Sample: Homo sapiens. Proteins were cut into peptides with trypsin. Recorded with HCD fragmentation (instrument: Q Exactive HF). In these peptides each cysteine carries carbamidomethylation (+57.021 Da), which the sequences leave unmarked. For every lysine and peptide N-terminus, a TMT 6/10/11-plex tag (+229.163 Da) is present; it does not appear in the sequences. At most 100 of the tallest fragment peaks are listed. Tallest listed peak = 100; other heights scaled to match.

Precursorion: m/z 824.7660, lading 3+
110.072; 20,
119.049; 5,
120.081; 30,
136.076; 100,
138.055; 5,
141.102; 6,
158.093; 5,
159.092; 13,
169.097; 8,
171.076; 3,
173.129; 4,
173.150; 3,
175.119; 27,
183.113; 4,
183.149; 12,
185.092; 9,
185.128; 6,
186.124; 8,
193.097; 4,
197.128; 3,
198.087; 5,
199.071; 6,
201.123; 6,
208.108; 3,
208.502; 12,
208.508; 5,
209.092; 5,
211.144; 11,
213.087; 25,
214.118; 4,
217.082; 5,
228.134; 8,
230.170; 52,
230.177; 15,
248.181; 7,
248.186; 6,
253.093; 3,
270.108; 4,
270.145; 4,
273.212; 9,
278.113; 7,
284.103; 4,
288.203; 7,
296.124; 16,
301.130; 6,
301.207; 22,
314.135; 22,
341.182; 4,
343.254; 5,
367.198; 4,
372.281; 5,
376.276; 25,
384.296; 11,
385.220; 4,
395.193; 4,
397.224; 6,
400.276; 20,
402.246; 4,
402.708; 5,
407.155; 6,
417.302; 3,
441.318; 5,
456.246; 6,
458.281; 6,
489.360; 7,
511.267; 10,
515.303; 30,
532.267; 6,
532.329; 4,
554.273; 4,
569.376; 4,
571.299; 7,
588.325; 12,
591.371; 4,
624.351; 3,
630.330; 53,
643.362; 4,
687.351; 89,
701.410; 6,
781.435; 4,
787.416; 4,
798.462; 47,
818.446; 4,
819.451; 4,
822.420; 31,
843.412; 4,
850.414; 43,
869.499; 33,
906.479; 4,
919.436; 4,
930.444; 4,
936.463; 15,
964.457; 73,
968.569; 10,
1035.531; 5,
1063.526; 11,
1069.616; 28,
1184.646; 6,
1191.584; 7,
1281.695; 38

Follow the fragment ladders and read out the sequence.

Taking the precursor at m/z 824.7660 with its charge of 3+, we get a neutral mass of 2471.276 Da.

y ions: C-terminus first, starting mass water plus a proton (19.018):
y1 175.119: +156.101 = R
y2 288.203: +113.084 = L/I
y3 402.246: +114.043 = N
y4 588.325: +186.079 = W
y5 701.410: +113.085 = L/I
y6 798.462: +97.052 = P
y7 869.499: +71.037 = A
y8 968.569: +99.070 = V
y9 1069.616: +101.047 = T
y10 1184.646: +115.030 = D
y11 1281.695: +97.049 = P
Remaining mass between the last y ion and MH+: 1190.59 = an unassigned stretch

With a proton (1.007) as the starting point, the b ladder from the N-terminus reads:
b1 301.207: +300.200 = A with the terminal +229.16
b2 400.276: +99.069 = V
b3 515.303: +115.027 = D
b4 630.330: +115.027 = D
b5 687.351: +57.021 = G
b6 850.414: +163.063 = Y
b7 964.457: +114.043 = N
b8 1063.526: +99.069 = V
b9 1191.584: +128.058 = Q

AVDDGYNVQPDTVAPIWNLR, calculated mass 2471.265 Da, is the peptide that was matched. The steps do not tell L from I, so the letters chosen there are not shown by the ladders.

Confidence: very strong, 99%
Marked peaks:
immonium Y	136.076
AP-CO internal	141.102
y1-NH3	158.093
immonium W	159.092
AP internal	169.097
TV-CO internal	173.129
y1	175.119
TV-H2O internal	183.113
PI-CO internal	183.149
PD-CO internal	185.092
NV-CO internal	186.124
DT-H2O internal	199.071
TV internal	201.123
PI internal	211.144
PD internal	213.087
NV internal	214.118
DT internal	217.082
VQ internal	228.134
cleaved tag	230.170
a1	273.212
YN internal	278.113
y2	288.203
PDT-H2O internal	296.124
WN internal	301.130
b1	301.207
PDT internal	314.135
a2	372.281
y3-NH3	385.220
PIW internal	397.224
b2	400.276
y3	402.246
PIWN internal	511.267
b3	515.303
y4-NH3	571.299
y4	588.325
PIWNL internal	624.351
b4	630.330
b5	687.351
y5	701.410
y6-NH3	781.435
y6	798.462
a6	822.420
b6	850.414
y7	869.499
a7	936.463
b7	964.457
y8	968.569
a8	1035.531
b8	1063.526
y9	1069.616
y10	1184.646
b9	1191.584
y11	1281.695